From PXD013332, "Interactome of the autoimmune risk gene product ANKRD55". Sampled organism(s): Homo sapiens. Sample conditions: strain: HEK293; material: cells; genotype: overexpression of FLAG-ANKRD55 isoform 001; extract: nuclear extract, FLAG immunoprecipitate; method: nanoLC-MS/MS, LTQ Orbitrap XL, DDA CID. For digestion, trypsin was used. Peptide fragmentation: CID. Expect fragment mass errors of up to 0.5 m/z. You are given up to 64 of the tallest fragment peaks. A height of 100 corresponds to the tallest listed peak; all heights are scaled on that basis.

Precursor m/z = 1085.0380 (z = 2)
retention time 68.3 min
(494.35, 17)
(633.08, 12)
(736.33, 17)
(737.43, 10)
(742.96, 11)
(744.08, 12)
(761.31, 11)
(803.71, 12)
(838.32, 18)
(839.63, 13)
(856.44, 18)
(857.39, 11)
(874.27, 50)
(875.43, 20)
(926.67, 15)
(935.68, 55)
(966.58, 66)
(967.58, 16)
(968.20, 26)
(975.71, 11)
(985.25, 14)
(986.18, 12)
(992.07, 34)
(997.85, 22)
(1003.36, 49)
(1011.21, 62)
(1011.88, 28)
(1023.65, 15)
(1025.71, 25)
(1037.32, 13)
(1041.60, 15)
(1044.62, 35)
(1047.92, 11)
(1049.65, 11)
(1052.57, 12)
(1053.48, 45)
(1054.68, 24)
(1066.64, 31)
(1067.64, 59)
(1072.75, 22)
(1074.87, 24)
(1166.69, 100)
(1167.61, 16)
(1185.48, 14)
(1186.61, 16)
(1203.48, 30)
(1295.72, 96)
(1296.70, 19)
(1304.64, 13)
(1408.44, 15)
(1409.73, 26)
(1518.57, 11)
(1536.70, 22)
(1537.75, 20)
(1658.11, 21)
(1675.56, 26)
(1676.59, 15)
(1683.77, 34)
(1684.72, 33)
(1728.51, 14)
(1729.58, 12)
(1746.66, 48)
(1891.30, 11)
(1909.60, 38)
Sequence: ADLE(cam)M(ox)QIESLTEELAYLK, 85%; other, 15%
Chemical formula: C94H153N21O35S; Calculated monoisotopic mass: 2168.0559 Da; Precursor error: +2.6 ppm; Backbone bonds with an ion: 14 of 17; Protein: Keratin, type I cytoskeletal 10 (KRT10, P13645); Taxon: Homo sapiens
Peaks accounted for: 494.35 is y4 | 736.33 is y6 | 966.58 is y8 | 1166.69 is y10 | 1295.72 is y11 | 1408.44 is y12 | 1536.70 is y13 | 1683.77 is y14 | 935.68 is y15 2+ | 992.07 is y16 2+ | 1049.65 is y17 2+ | 633.08 is b5 | 761.31 is b6 | 874.27 is b7 | 1003.36 is b8 | 1203.48 is b10 | 1304.64 is b11 | 1675.56 is b14 | 1746.66 is b15 | 1909.60 is b16 | 744.08 is b6-NH3 | 856.44 is b7-H2O | 985.25 is b8-H2O | 1185.48 is b10-H2O | 737.43 is y6 13C | 875.43 is b7 13C | 967.58 is y8 13C | 1167.61 is y10 13C | 1296.70 is y11 13C | 1537.75 is y13 13C | 1676.59 is b14 13C | 1684.72 is y14 13C